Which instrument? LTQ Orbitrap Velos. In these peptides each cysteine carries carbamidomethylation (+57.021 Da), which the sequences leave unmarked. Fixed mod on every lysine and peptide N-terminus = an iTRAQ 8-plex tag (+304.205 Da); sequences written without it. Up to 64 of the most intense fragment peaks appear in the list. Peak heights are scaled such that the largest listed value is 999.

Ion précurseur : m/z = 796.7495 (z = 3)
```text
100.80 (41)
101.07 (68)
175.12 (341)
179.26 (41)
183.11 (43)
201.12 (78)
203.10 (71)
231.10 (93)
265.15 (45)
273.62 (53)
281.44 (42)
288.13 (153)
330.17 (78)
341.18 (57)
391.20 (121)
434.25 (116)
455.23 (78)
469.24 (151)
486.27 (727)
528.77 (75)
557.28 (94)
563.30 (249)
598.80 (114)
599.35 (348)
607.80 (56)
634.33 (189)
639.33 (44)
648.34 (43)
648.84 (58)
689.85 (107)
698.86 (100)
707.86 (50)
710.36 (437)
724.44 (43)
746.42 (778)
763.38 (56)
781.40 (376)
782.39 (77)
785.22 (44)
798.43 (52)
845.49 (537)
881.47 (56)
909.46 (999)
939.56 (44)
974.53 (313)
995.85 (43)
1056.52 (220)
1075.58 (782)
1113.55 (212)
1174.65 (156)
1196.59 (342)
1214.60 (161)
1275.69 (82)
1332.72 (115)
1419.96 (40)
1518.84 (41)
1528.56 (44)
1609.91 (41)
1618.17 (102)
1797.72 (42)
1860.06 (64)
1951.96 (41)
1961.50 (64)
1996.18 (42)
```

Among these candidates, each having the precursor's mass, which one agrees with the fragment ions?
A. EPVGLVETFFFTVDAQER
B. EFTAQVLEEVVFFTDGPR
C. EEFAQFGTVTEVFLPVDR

Candidate C, EEFAQFGTVTEVFLPVDR. Totals of matched b and y ions: 2 for A, 4 for B and 18 for C.

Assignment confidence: 99%
Explained peaks: imm Q 101.07, y1 175.12, int. TV-H2O 183.11, int. TV 201.12, int. TE-CO 203.10, int. TE 231.10, int. VTE 330.17, b1 434.25, y4-NH3 469.24, y4 486.27, b2 563.30, y5 599.35, b3 710.36, y6 746.42, b4 781.40, b4 iso1 782.39, y7 845.49, a5 881.47, b5 909.46, y8 974.53, b6 1056.52, y9 1075.58, b7 1113.55, y10 1174.65, b8-H2O 1196.59, b8 1214.60, y11 1275.69, y12 1332.72